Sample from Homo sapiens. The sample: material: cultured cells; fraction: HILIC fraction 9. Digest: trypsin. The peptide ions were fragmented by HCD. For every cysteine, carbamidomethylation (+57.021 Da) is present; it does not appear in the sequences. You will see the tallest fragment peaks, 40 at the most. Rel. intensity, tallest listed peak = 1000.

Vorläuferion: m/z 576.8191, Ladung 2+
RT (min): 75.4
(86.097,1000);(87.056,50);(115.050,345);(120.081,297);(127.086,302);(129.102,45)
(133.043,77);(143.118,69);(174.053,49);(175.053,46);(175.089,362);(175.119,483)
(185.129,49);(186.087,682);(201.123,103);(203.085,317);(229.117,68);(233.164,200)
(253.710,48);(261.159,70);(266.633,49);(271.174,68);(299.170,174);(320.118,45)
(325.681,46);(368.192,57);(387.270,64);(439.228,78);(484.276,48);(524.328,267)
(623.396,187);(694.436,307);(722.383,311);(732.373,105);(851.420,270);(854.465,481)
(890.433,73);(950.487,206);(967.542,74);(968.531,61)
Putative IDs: {"[Carbamyl]-AALCAVHVIR": "very high, 99%"}
Modified residues: carbamylation on the N-terminus | Share of listed intensity explained: 57% | Source protein: AP-1 complex subunit gamma-1 (AP1G1, O43747) | Location: 157-166 | Species: Homo sapiens | Measured neutral mass: 1151.624 Da | Residues the ladder does not order: V8-I9
What each peak is: 86.097 = Imm-L/I, 87.056 = a1, 115.050 = b1, 133.043 = Imm-C(cam), 175.119 = y1, 185.129 = AL internal, 186.087 = b2, 271.174 = a3, 299.170 = b3, 387.270 = y3, 484.276 = y8^2, 524.328 = y4, 623.396 = y5, 694.436 = y6, 854.465 = y7, 967.542 = y8